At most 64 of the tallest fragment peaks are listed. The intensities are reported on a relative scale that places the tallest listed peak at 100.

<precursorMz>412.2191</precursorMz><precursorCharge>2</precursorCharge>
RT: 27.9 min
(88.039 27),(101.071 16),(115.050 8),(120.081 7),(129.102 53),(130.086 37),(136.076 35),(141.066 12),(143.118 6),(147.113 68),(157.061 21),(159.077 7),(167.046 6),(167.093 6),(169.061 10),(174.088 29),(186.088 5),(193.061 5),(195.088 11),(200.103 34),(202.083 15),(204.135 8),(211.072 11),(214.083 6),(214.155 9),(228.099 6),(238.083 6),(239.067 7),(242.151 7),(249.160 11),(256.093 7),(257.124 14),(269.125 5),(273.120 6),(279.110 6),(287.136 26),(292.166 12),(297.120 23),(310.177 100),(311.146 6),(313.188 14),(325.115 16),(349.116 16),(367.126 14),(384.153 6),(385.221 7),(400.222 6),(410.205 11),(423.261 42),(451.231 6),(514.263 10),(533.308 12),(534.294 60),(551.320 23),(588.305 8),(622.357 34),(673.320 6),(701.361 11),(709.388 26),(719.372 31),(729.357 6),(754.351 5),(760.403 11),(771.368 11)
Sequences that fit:
* NTANIYK - 95%
Mods: none
Elemental formula: C36H58N10O12
Calculated mass: 822.4236 Da
Precursor mass error: +0.1 ppm
Explained intensity: 39%
Fragment matches:
310.177,y2
147.113,y1
129.102,y1-18
423.261,y3
130.086,y1-17
136.076,imm(Y)
709.388,y6
287.136,b3
292.166,y2-18
514.263,b5
384.153,b4-17
400.222,internal-TANI
269.125,b3-18

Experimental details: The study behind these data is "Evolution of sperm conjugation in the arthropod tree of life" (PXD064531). Spermatostyles microdissected from seminal vesicles, sperm removed, solubilised in Laemmli buffer, separated by SDS-PAGE into 4 slices, in-gel trypsin digestion; nanoLC C18 90 min gradient on Orbitrap Fusion Lumos, data-dependent top-20 CID MS/MS. The sample: organism: Lepyronia quadrangularis; material: spermatostyles (pooled from several males); extract: SDS-PAGE gel slice, in-gel tryptic digest; fraction: gel slice 3. Peptides were produced with trypsin as the protease. Mass spectrometer: Orbitrap Fusion Lumos.